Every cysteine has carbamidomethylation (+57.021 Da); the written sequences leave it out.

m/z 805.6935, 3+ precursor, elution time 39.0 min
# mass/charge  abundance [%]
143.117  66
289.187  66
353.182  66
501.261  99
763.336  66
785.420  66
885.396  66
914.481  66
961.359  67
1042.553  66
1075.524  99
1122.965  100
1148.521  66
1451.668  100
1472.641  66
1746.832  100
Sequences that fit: {"GISCMNTTVSESPFKCDPDAAK": 0.60}
Annotation:
143.117  a2
289.187  y3
501.261  y5
1122.965  y20++
1148.521  y10
1451.668  y13

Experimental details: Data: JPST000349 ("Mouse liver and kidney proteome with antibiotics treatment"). The sample material stems from Mus musculus. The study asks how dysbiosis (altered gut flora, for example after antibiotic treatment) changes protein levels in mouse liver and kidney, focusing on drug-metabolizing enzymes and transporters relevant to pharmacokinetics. Sample conditions: material: liver. Protease for the digest: trypsin. For these measurements the instrument was TripleTOF 5600.